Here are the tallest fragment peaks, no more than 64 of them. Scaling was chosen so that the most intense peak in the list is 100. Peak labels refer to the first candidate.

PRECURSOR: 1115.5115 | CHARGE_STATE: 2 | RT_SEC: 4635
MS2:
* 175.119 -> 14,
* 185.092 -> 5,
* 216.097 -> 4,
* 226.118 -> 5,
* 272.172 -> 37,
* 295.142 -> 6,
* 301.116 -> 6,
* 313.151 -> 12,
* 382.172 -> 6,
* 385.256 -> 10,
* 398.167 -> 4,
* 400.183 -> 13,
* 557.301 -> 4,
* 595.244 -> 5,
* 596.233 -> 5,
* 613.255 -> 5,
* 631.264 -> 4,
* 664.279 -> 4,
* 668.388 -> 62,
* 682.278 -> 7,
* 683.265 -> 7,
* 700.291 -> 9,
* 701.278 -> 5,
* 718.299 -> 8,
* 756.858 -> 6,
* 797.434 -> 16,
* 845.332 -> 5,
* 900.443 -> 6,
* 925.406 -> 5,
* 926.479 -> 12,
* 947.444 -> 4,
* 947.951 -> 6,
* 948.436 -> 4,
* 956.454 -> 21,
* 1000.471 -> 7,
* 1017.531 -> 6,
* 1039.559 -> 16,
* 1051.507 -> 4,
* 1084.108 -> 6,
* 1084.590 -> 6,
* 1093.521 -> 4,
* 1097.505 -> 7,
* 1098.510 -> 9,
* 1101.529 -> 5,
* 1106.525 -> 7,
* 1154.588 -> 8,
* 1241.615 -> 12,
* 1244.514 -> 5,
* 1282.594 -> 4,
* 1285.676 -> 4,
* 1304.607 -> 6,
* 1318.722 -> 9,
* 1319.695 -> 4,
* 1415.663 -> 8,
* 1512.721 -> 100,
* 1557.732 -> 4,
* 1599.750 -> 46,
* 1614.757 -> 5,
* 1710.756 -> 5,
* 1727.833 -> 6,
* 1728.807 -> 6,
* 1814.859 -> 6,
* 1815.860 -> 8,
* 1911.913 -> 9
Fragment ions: 175.12 (y_1), 185.09 (int. SP), 216.10 (int. SQ), 272.17 (y_2), 295.14 (int. PSQ-18), 301.12 (b_4-18), 313.15 (int. PSQ), 385.26 (y_3), 398.17 (b_5-18), 400.18 (int. SPSQ), 613.26 (b_7-18), 631.26 (b_7), 668.39 (y_5), 700.29 (b_8-18), 701.28 (b_8-17), 718.30 (b_8), 756.86 (y_12^2), 797.43 (y_6), 926.48 (y_7), 947.44 (y_16-18^2), 947.95 (y_16-17^2), 956.45 (y_16^2), 1039.56 (y_8), 1154.59 (y_9), 1241.62 (y_10), 1415.66 (y_11), 1512.72 (y_12), 1599.75 (y_13), 1727.83 (y_14), 1814.86 (y_15), 1815.86 (y_15 isotope), 1911.91 (y_16)
Suggested sequence: SGSSPSQSPC[Propionamide]SDLEEPWLPR (90%)
Error: +3.4 ppm
Backbone bonds with an ion: 15 of 19
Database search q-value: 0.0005
Measured neutral mass: 2229.008 Da

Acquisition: The origin of the sample is Homo sapiens. The sample: material: cells; extract: anti-Flag immunoprecipitation. The digestion used trypsin. Mass spectrometer Q Exactive HF, fragmentation HCD.